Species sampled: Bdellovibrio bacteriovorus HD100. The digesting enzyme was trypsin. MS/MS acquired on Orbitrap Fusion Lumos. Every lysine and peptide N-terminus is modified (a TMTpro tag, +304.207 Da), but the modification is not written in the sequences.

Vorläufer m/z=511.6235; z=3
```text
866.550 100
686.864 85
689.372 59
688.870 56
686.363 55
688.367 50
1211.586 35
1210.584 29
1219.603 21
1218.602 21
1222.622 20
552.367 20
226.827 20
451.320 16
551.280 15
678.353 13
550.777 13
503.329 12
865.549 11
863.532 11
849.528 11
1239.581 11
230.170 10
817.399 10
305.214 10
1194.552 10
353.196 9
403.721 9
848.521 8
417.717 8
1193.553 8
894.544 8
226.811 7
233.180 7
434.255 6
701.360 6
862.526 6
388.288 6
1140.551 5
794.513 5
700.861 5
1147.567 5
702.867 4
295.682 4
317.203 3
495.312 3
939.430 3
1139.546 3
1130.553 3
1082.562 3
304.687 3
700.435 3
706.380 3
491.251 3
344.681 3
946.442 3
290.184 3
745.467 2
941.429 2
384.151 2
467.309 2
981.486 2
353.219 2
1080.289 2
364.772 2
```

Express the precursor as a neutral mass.
1531.849 Da, calculated as (m/z − 1.00728) × 3.

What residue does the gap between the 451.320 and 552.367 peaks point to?
The gap is 101.047, which matches threonine (T), residue mass 101.048.

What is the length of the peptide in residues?
Residue count: 7.

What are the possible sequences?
{"ERDEFTK": "98%"}

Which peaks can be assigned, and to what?
| m/z | ion |
|---|---|
| 295.682 | b2^2 |
| 305.214 | intact tag |
| 344.681 | b3-NH3^2 |
| 353.196 | b3^2 |
| 417.717 | b4^2 |
| 434.255 | b1 |
| 451.320 | y1 |
| 491.251 | b5^2 |
| 552.367 | y2 |
| 817.399 | b4-NH3 |
| 981.486 | b5 |

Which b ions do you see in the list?
b1, b2, b3, b4 and b5.

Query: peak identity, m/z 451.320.
The m/z 451.320 peak is y1, meaning the last residue (K), charge 1+.

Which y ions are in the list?
y1 and y2.